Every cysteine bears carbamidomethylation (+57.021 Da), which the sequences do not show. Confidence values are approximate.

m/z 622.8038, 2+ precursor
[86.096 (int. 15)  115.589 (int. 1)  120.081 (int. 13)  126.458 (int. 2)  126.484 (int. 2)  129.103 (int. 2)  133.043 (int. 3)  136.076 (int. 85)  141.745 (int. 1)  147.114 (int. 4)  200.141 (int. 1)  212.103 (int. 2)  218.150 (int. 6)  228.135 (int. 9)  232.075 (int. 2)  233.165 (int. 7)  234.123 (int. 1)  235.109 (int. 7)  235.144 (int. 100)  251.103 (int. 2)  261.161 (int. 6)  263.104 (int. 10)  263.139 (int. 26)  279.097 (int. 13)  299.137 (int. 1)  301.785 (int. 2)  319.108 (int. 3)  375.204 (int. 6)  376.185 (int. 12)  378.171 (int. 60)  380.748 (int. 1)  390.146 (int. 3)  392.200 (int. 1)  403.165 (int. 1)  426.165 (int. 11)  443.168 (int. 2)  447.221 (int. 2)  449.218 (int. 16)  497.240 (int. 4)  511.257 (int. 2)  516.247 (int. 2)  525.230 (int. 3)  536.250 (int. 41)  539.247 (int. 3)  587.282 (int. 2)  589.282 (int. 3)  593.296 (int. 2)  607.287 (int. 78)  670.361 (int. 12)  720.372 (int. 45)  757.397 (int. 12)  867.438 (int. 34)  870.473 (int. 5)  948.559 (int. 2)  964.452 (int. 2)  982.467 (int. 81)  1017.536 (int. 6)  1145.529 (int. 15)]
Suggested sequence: VYDFLASACAK
Conf.: 99%
Next best: none
Mods: only the fixed ones; Elemental formula: C56H85N13O17S; Calculated mass: 1243.5907 Da; Taxon: Sordaria macrospora; Observed mass: 1243.593 Da; Order taken from the database: D3-F4, A8-C9
Ions assigned: 86.096 -> imm. L/I, 120.081 -> imm. F, 129.103 -> y1-H2O, 133.043 -> imm. C(cam), 136.076 -> imm. Y, 147.114 -> y1, 200.141 -> y2-H2O, 218.150 -> y2, 232.075 -> internal AC, 233.165 -> internal FL-CO, 235.109 -> internal DF-CO, 235.144 -> a2, 251.103 -> internal YD-CO, 261.161 -> internal FL, 263.104 -> internal DF, 263.139 -> b2, 279.097 -> internal YD, 319.108 -> internal SAC, 376.185 -> internal DFL, 390.146 -> internal ASAC, 426.165 -> internal YDF, 447.221 -> internal DFLA, 449.218 -> y4, 497.240 -> a4, 525.230 -> b4, 536.250 -> y5, 539.247 -> internal YDFL, 589.282 -> y6-H2O, 607.287 -> y6, 720.372 -> y7, 964.452 -> y9-H2O, 982.467 -> y9, 1145.529 -> y10

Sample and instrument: Sample organism: Sordaria macrospora. Sample conditions: strain: R19027 (wild type); genotype: wild type; genome: PRJNA391581; material: mycelium; time: 7 days; medium: BMM liquid medium; method: trypsin digestion, pH 8. Proteins were digested with trypsin.